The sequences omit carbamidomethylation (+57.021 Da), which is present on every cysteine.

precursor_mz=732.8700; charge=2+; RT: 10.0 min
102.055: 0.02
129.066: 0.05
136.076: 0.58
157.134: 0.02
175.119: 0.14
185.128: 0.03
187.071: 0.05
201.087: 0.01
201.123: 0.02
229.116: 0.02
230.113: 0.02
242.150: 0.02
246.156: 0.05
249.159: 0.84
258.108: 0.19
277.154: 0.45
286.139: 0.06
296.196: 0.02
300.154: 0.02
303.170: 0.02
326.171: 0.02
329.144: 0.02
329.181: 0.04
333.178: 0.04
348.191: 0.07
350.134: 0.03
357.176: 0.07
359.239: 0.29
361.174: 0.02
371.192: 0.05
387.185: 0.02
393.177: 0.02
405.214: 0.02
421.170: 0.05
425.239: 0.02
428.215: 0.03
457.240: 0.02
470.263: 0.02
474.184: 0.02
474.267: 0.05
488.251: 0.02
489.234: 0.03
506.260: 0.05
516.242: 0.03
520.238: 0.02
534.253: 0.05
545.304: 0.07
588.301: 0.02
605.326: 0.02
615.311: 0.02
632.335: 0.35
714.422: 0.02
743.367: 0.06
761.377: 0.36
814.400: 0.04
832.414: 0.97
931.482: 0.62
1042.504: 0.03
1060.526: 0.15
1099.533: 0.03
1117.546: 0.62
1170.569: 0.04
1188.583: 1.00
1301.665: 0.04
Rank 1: YLAGEVAESADIAR
Confidence in the match: firm, 99%
Next best: none
Elemental formula: C63H101N17O23; Matched intensity: 94%; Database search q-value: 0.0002; Order not shown by the fragments: none
What each peak is:
y(12): 1188.583
y(8): 832.414
a(2): 249.159
y(11): 1117.546
y(9): 931.482
imm(Y): 136.076
b(2): 277.154
y(7): 761.377
y(6): 632.335
y(3): 359.239
int(AGE): 258.108
y(10): 1060.526
y(1): 175.119
b(3): 348.191
int(AGEV): 357.176
y(5): 545.304
int(GEV): 286.139
y(7)-H2O: 743.367
y(4): 474.267
a(5): 506.260
b(5): 534.253
int(LAGE): 371.192
int(GE): 187.071
int(AG): 129.066
y(2): 246.156
y(13): 1301.665
y(12)-H2O: 1170.569
y(8)-H2O: 814.400
int(LA): 185.128
y(11)-H2O: 1099.533
b(5)-H2O: 516.242
int(LAG): 242.150
imm(E): 102.055
b(4): 405.214
int(EV): 229.116
y(4)-NH3: 457.240
int(VAES): 387.185
int(EV-CO): 201.123
int(LA-CO): 157.134
b(6)-H2O: 615.311
int(EVA): 300.154
int(AE): 201.087

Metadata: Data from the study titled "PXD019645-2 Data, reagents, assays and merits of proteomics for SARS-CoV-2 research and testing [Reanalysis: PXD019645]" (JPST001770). Enzyme used for proteolysis: trypsin. Analysis was carried out on Orbitrap Fusion Lumos.